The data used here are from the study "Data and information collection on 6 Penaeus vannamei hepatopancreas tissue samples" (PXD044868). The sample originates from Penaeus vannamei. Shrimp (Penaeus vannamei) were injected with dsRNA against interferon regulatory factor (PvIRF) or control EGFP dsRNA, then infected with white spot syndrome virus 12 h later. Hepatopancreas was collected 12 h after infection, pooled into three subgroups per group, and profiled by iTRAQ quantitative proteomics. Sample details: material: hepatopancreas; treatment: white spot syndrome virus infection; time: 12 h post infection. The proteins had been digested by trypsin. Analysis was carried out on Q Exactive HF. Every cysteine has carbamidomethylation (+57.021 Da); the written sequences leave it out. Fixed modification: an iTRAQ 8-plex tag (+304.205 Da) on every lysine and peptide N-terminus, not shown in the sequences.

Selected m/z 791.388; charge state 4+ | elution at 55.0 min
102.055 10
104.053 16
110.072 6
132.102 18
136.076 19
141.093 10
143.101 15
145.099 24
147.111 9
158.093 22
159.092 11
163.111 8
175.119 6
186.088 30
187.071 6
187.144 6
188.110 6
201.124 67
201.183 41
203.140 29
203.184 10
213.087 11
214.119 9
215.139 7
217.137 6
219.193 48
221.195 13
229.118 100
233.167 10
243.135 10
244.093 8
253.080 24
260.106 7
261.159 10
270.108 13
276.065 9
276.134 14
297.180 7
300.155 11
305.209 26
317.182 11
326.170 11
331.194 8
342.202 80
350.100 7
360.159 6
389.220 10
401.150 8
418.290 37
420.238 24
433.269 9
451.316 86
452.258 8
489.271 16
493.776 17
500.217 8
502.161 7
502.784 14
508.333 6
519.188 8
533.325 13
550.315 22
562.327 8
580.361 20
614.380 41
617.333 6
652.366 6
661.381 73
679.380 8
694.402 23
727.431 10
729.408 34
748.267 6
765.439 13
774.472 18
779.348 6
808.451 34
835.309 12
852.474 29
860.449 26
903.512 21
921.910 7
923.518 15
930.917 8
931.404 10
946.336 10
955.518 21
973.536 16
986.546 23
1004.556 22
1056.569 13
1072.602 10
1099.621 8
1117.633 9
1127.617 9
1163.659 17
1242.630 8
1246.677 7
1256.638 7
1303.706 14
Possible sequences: {"DLQFFTGESM[Oxidation]DPDGMVVLMDYK": "80%", "DLQFFTGESMDPDGM[Oxidation]VVLMDYK": "15%"}
Annotation for the first candidate:
Imm-E: 102.055
Imm-M: 104.053
Imm-Y: 136.076
internal PDG: 270.108
internal SM[Oxidation]D: 350.100
internal LMD: 360.159
internal LQF: 389.220
internal PDGM: 401.150
b1: 420.238
y1: 451.316
internal PDGMV: 500.217
b2: 533.325
y2: 614.380
b3: 661.381
y3: 729.408
b4: 808.451
y4: 860.449
b5: 955.518
y5: 973.536
b6: 1056.569
y6: 1072.602
b8: 1242.630